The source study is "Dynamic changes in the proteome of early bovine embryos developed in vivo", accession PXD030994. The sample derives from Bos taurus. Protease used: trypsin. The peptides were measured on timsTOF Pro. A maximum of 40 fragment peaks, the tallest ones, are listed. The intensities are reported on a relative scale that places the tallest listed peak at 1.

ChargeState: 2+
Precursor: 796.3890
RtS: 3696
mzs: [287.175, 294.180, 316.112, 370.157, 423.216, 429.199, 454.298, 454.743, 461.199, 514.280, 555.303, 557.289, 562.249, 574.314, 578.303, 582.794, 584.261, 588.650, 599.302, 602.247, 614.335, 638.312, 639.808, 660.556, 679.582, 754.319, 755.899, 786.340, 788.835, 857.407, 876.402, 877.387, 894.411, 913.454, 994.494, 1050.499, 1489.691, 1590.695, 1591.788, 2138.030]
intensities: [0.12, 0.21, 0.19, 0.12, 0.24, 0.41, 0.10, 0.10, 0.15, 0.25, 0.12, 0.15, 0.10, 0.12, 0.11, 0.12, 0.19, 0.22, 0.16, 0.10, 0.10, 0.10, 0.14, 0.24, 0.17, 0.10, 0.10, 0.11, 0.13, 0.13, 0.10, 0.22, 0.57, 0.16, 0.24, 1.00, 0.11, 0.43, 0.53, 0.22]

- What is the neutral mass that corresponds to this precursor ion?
  By the relation M = (m/z − 1.00728) × 2, M is 1590.763 Da.

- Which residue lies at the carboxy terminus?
  It is lysine (K).

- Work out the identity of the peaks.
  294.18 → y2 +FK
423.22 → y3 +E
894.41 → y7
1050.50 → y9 +GV
639.81 → y11^2+ +DL
429.20 → b4
599.30 → b6 +LG
876.40 → y7-18
877.39 → y7-17
316.11 → int. AED

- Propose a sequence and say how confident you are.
  LAEDLGVQEDVEFK
Match confidence: high

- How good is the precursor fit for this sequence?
  The calculated value is m/z 796.3961, and the resulting error is -9.0 ppm.

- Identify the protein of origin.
  GDP-Man:Man(3)GlcNAc(2)-PP-Dol alpha-1,2-mannosyltransferase (ALG11, A0AAA9T257), residues 360 to 373.